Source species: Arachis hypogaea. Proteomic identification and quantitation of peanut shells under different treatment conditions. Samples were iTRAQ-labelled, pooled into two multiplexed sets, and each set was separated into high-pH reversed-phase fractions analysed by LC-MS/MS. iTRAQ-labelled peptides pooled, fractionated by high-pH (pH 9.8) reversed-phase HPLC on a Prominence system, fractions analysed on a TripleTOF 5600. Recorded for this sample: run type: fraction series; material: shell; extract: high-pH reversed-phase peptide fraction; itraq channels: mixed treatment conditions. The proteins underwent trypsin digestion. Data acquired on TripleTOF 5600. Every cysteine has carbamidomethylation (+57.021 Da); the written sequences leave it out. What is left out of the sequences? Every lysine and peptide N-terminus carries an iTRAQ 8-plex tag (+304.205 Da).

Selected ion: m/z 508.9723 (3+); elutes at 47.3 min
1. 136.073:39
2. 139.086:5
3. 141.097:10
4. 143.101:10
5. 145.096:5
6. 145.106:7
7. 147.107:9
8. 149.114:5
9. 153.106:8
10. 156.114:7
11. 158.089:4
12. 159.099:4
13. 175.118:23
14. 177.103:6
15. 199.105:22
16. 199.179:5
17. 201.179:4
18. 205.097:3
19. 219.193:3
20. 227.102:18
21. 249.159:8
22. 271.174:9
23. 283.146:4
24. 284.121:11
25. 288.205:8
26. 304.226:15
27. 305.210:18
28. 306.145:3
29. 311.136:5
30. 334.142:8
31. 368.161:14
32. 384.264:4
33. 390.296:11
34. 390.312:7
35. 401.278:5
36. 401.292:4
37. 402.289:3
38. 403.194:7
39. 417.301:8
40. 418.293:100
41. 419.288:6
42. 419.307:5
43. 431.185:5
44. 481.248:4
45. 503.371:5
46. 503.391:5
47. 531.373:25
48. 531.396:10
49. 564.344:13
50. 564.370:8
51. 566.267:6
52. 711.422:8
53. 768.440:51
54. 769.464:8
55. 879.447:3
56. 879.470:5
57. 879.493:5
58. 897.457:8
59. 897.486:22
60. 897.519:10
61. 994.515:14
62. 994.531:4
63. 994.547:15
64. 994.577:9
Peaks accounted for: 136.073 is imm Y, 175.118 is y(1)+, 177.103 is int(GF-CO), 199.105 is int(PE-CO), 205.097 is int(GF), 227.102 is int(PE), 271.174 is y(2)-NH3+, 283.146 is int(FY-CO), 284.121 is int(PEG), 288.205 is y(2)+, 305.210 is tag ion, 311.136 is int(FY), 368.161 is int(GFY), 384.264 is y(3)-NH3+, 390.296 is a(1)+, 401.292 is y(3)+, 418.293 is b(1)+, 503.391 is a(2)+, 531.373 is b(2)+, 564.344 is y(4)+, 711.422 is y(5)+, 768.440 is y(6)+, 879.470 is y(7)-H2O+, 897.486 is y(7)+, 994.531 is y(8)+
Matches:
1. LLPEGFYILR | 99%
Modifications: only the fixed ones
Calculated mass: 1523.9019 Da
Precursor mass error: -4.4 ppm
Matched intensity: 61%
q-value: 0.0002
Protein: AB hydrolase-1 domain-containing protein (Ahy_B03g063251, A0A444ZX50)
Organism: Arachis hypogaea
Neutral mass: 1523.895 Da